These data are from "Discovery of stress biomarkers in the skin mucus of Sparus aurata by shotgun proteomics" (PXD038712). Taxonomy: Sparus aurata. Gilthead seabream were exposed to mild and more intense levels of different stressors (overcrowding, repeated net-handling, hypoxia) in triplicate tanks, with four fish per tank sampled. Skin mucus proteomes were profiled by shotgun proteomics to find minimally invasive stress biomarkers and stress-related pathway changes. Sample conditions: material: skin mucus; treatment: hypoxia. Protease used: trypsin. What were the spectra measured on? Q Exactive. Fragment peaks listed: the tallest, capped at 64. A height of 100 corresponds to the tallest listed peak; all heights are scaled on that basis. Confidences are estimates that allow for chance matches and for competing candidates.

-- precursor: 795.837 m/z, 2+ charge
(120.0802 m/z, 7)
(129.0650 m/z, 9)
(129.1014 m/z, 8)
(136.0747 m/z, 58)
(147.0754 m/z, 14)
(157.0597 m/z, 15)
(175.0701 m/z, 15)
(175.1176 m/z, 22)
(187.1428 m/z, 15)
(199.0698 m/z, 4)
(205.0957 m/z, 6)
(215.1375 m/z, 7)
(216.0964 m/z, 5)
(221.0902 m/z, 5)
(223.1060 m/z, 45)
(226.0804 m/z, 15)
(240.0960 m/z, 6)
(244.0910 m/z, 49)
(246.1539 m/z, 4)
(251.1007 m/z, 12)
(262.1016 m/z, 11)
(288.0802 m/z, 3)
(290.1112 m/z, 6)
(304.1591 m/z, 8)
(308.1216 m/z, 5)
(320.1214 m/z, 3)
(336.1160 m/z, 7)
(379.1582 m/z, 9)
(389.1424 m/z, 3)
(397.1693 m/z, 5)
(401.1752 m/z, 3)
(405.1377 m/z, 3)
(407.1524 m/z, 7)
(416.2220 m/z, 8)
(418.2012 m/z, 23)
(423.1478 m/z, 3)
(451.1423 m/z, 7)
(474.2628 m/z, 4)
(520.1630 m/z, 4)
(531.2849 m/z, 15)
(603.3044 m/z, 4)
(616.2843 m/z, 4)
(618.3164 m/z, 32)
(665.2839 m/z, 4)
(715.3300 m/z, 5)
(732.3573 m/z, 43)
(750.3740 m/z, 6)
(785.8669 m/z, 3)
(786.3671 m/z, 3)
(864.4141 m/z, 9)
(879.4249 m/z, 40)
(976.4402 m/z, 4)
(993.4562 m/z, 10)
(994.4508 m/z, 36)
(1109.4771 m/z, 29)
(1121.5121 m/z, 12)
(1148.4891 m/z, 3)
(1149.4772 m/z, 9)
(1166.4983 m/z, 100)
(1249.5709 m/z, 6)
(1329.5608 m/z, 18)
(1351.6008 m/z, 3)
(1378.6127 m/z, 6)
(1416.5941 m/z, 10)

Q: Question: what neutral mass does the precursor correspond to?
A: Subtract 1.00728 from the m/z and multiply the result by 2: 1589.659 Da.

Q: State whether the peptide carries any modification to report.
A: No reportable modification.

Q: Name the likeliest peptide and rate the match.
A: SSSYGDDFNSLNER 99%

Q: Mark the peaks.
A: 120.0802 = imm. F, 136.0747 = imm. Y, 147.0754 = a2, 157.0597 = b2-H2O, 175.0701 = b2, 175.1176 = y1, 221.0902 = int. YG, 223.1060 = int. SY-CO, 244.0910 = b3-H2O, 251.1007 = int. SY, 262.1016 = b3, 288.0802 = int. GDD, 290.1112 = int. SYG-H2O, 304.1591 = y2, 308.1216 = int. SYG, 336.1160 = int. YGD, 401.1752 = y3-NH3, 407.1524 = b4-H2O, 418.2012 = y3, 423.1478 = int. SYGD, 451.1423 = int. YGDD, 531.2849 = y4, 618.3164 = y5, 665.2839 = y11(2+), 715.3300 = y6-NH3, 732.3573 = y6, 879.4249 = y7, 976.4402 = y8-H2O, 994.4508 = y8, 1109.4771 = y9, 1148.4891 = y10-H2O, 1149.4772 = y10-NH3, 1166.4983 = y10, 1329.5608 = y11, 1416.5941 = y12

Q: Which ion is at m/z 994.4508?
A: The annotation at m/z 994.4508 is y8, which stands for the last 8 residues (DFNSLNER), charge 1+.

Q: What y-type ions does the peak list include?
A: y1, y2, y3, y4, y5, y6, y7, y8, y9, y10, y11 and y12.